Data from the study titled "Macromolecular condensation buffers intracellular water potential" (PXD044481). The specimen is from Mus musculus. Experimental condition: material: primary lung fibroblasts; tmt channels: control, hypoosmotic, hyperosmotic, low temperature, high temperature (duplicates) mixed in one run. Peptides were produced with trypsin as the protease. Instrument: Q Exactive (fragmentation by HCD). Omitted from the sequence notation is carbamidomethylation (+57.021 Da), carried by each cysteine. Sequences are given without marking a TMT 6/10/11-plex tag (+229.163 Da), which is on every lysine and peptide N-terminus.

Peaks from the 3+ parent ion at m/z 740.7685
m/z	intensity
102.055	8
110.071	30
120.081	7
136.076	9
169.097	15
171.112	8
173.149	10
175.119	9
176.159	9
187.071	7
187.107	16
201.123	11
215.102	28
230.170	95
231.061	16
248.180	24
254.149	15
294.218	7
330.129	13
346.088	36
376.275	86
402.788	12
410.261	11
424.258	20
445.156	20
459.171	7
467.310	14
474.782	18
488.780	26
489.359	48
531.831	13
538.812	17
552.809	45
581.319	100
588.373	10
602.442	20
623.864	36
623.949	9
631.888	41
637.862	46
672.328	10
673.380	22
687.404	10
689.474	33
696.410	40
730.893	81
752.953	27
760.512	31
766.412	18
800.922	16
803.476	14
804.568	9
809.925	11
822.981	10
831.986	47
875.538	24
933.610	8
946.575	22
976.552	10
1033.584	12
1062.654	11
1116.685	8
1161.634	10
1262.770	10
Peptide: KMEEQGLADASLLK
Probability correct: 99%
Modifications: only the fixed ones
Elemental formula: C89[13C]12H173N20[15N]3O29S
Theoretical neutral mass: 2219.2804 Da
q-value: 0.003
Protein: Ataxin-10 (Atxn10, P28658)
Residues: 438-451
Taxon: Mus musculus
Neutral mass: 2219.284 Da
Cleavage: one end was not made by the enzyme
Stretches of unproven order: M2-E3
Marked peaks: imm(E) = 102.055 | internal GL = 171.112 | internal AD = 187.071 | internal SL = 201.123 | whole tag = 230.170 | b(1)++ = 294.218 | y(1)+ = 376.275 | b(3)++ = 424.258 | b(4)++ = 488.780 | y(2)+ = 489.359 | b(5)++ = 552.809 | b(6)++ = 581.319 | y(3)+ = 602.442 | b(7)++ = 637.862 | b(8)++ = 673.380 | y(4)+ = 689.474 | b(9)++ = 730.893 | y(5)+ = 760.512 | b(10)++ = 766.412 | b(11)-H2O++ = 800.922 | b(11)++ = 809.925 | y(6)+ = 875.538 | y(7)+ = 946.575 | b(4)+ = 976.552 | y(9)+ = 1116.685 | b(6)+ = 1161.634